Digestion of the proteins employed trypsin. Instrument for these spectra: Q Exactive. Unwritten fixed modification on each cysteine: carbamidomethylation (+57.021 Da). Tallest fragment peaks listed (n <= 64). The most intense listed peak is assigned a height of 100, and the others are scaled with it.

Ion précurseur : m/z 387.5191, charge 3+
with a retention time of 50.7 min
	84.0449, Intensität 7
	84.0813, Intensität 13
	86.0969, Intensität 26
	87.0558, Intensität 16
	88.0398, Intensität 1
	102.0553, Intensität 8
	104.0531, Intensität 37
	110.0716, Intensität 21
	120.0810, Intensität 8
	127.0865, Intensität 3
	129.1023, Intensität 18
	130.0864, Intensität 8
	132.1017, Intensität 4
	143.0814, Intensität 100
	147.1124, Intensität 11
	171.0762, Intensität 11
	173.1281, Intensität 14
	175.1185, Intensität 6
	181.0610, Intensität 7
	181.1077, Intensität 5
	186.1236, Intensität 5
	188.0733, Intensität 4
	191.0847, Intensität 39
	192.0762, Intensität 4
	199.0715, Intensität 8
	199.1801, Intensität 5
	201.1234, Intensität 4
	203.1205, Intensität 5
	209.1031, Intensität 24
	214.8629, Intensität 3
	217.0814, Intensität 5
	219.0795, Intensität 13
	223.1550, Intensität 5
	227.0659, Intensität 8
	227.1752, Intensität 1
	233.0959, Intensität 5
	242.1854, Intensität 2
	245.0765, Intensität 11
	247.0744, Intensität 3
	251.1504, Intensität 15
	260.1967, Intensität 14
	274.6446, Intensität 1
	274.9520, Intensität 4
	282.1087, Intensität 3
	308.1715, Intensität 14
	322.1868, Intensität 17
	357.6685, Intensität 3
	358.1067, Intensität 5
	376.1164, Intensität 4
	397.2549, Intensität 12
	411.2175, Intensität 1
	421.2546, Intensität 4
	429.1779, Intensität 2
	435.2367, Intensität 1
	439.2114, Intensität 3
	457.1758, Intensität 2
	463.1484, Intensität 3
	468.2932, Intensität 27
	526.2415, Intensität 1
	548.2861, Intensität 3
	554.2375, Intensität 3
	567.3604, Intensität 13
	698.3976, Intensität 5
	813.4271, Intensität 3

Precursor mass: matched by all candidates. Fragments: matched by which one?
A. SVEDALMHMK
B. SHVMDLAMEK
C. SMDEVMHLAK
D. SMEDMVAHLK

D, sequence SMEDMVAHLK. Match counts for b and y ions: 1 for A, 1 for B, 5 for C and 9 for D.

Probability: 0.99
Peak assignments: immonium E-H2O at 84.04; immonium K-NH3 at 84.08; immonium L/I at 86.10; immonium D at 88.04; immonium E at 102.06; immonium M at 104.05; immonium H at 110.07; y1-H2O at 129.10; y1-NH3 at 130.09; y1 at 147.11; a2 at 191.08; b2 at 219.08; y2-H2O at 242.19; y2 at 260.20; int. VAH at 308.17; int. AHL at 322.19; int. MED-H2O at 358.11; int. MED at 376.12; y3 at 397.25; int. VAHL at 421.25; int. MVAH at 439.21; b4 at 463.15; y4 at 468.29; y5 at 567.36; y6 at 698.40; y7 at 813.43